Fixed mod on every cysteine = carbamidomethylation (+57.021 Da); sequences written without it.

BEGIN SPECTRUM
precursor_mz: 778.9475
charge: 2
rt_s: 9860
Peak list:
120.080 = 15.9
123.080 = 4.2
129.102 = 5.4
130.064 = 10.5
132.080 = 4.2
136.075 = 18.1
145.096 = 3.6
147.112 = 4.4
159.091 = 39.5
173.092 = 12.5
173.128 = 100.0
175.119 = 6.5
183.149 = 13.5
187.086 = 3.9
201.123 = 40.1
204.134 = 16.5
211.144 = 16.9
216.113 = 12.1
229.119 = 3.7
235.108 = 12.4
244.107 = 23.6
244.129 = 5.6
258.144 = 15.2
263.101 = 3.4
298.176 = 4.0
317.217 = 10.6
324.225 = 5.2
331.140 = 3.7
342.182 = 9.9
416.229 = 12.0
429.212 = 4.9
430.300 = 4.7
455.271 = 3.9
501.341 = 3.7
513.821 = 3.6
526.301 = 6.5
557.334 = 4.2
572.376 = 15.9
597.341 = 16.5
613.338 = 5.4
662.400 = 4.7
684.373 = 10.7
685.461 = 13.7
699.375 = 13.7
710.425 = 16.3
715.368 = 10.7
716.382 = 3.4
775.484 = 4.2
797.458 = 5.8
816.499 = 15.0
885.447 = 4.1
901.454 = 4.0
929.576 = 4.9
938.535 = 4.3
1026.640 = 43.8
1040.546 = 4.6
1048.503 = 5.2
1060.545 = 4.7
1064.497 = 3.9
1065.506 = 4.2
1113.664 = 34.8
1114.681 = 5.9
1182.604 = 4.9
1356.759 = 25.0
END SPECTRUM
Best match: TVGWSPLMLAALLGK [very high, 99%]
Modified residues: none; Chemical formula: C73H121N17O18S; Monoisotopic mass: 1555.8796 Da; Precursor mass error: +0.5 ppm; Share of listed intensity explained: 68%; Bonds covered: 13 of 14; Protein: Ankyrin repeat and SAM domain-containing protein 6 (Anks6, Q6GQX6); Measured neutral mass: 1555.880 Da; Residues whose order the peaks leave open: T1-V2
Fragment annotation:
- 129.10: y1-H2O
- 147.11: y1
- 159.09: imm(W)
- 173.13: a2
- 183.15: int PL-CO
- 201.12: b2
- 204.13: y2
- 211.14: int PL
- 216.11: int GW-CO
- 244.11: int GW
- 258.14: b3
- 298.18: int SPL
- 317.22: y3
- 331.14: int GWS
- 342.18: int PLM
- 429.21: int SPLM
- 430.30: y4
- 501.34: y5
- 513.82: y10²⁺
- 526.30: int PLMLA
- 557.33: y11²⁺
- 572.38: y6
- 597.34: int PLMLAA
- 685.46: y7
- 816.50: y8
- 929.58: y9
- 1026.64: y10
- 1113.66: y11
- 1356.76: y13

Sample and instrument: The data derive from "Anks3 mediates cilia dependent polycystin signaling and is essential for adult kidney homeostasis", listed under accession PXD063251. Sample: Mus musculus. Sample conditions: strain: Pkd1 flox/flox; Pax8rtTA; TetOCre; material: primary kidney cell culture; extract: anti-Anks3 immunoprecipitate, 75 kDa gel band. Proteolytic enzyme: trypsin. Instrument used: Q Exactive Plus.